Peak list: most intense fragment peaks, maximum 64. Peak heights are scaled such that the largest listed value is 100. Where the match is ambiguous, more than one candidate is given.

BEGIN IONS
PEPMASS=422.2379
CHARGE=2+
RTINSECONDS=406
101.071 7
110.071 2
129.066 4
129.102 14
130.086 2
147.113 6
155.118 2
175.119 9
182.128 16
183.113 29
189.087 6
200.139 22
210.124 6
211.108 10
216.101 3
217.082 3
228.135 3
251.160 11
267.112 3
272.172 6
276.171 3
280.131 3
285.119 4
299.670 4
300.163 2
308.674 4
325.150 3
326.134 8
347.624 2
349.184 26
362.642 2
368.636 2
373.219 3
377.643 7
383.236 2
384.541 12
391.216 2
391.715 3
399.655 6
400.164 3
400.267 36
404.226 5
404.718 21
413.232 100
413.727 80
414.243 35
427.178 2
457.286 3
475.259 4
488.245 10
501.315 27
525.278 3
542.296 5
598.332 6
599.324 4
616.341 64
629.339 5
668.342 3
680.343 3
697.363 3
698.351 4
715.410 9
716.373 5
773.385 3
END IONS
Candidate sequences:
- QVDTPRK	99%
Elemental formula: C35H62N12O12
Explained intensity: 66%
Bond coverage: 5 of 6
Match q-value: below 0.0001
Observed mass: 842.461 Da
Fragment matches: 413.23 = parent-H2O++; 413.73 = parent-NH3++; 616.34 = y5; 400.27 = y3; 501.32 = y4; 349.18 = b6++; 200.14 = a2; 129.10 = y1-H2O; 251.16 = y4++; 211.11 = b2-NH3; 715.41 = y6; 326.13 = b3-NH3; 101.07 = a1; 210.12 = b2-H2O; 147.11 = y1; 598.33 = y5-H2O; 189.09 = internal-DT-CO; 308.67 = y5++; 299.67 = y5-H2O++; 217.08 = internal-DT; 680.34 = b6-NH3; 325.15 = b3-H2O; 697.36 = b6; 228.14 = b2; 130.09 = y1-NH3; 427.18 = b4-NH3; 300.16 = y5-NH3++; 383.24 = y3-NH3

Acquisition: The sample comes from Akkermansia muciniphila ATCC BAA-835. Sample conditions: strain: MucT (ATCC BAA-835); material: cells; medium: basal medium; treatment: vehicle control; time: 21 h. Enzymatic digestion was performed using trypsin. Setup: Orbitrap Exploris 480, HCD.